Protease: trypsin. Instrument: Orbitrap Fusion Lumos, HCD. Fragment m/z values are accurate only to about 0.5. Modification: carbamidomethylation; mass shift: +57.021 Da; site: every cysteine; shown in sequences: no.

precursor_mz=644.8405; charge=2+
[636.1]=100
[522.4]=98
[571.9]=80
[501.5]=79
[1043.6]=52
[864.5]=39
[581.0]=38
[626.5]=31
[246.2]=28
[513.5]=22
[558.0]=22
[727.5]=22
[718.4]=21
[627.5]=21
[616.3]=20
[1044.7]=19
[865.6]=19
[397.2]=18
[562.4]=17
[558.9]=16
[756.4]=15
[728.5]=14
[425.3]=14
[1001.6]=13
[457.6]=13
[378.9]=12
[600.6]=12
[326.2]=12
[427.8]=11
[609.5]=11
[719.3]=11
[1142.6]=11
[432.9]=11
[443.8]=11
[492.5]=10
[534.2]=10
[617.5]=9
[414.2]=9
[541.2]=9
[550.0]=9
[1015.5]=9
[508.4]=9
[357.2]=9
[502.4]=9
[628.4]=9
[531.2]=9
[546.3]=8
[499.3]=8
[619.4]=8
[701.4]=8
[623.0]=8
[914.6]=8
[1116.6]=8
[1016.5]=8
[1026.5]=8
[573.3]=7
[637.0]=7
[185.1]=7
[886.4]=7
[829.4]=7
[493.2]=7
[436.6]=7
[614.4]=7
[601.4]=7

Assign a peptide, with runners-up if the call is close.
{"ATDHHRPVEVK": "99%"}

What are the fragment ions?
246.2 -> y(2); 357.2 -> y(3)-18; 397.2 -> a(4); 425.3 -> b(4); 432.9 -> y(7)^2; 501.5 -> y(8)^2; 522.4 -> b(9)^2; 562.4 -> b(5); 571.9 -> b(10)^2; 609.5 -> y(10)^2; 636.1 -> parent-18^2; 701.4 -> b(6)-17; 718.4 -> b(6); 719.3 -> b(6) iso1; 727.5 -> y(6); 864.5 -> y(7); 865.6 -> y(7) iso1; 914.6 -> b(8); 1001.6 -> y(8); 1015.5 -> a(9); 1026.5 -> b(9)-17; 1043.6 -> b(9); 1044.7 -> b(9) iso1; 1116.6 -> y(9); 1142.6 -> b(10)

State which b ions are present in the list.
b4, b5, b6, b8, b9 and b10.